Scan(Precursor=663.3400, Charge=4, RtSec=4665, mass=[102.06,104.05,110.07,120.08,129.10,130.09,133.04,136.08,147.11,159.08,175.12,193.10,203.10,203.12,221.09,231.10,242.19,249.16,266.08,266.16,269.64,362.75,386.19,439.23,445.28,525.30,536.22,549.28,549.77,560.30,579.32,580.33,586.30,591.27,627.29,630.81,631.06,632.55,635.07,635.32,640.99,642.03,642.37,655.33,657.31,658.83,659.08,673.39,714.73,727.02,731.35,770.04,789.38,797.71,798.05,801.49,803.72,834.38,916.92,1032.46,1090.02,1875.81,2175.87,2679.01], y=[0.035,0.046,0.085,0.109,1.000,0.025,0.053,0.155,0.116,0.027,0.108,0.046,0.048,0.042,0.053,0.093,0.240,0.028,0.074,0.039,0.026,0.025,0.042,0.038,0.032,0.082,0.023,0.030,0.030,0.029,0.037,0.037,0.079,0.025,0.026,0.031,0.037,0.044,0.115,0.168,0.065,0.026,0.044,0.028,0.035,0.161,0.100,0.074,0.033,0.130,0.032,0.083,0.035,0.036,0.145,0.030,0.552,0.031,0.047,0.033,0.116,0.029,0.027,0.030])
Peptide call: LKTEGSDLC(cam)DRVSEMQKLDAQVK
Match confidence: 0.90
PTMs: carbamidomethylation on C9 | Monoisotopic mass: 2649.3102 Da | Precursor error: +7.8 ppm | Matched intensity: 60% | From protein: Dolichyl-diphosphooligosaccharide--protein glycosyltransferase subunit 1 (RPN1, P04843) | Position in protein: 537-559 | Organism: Homo sapiens | Stretches of unproven order: G5-D7, L8-Q16, A20-V22
Ions assigned: [(147.11, "y1"), (445.28, "y4"), (560.30, "y5"), (673.39, "y6"), (801.49, "y7"), (1090.02, "y19²⁺"), (727.02, "y19³⁺"), (770.04, "y20³⁺"), (803.72, "y21³⁺"), (635.07, "y22⁴⁺"), (242.19, "b2"), (731.35, "b7"), (129.10, "y1-H2O"), (130.09, "y1-NH3"), (916.92, "b16-NH3²⁺"), (658.83, "parent-H2O⁴⁺"), (659.08, "parent-NH3⁴⁺"), (102.06, "immonium E"), (104.05, "immonium M"), (133.04, "immonium C(cam)"), (635.32, "y22⁴⁺ isotope")]

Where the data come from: The sample analysed here came from Homo sapiens. Experimental condition: strain: K562; material: cytoplasmic fraction; extract: total protein; method: nanoLC-MS/MS Q Exactive Plus, data-dependent. Protease used: trypsin. Fragmentation by HCD.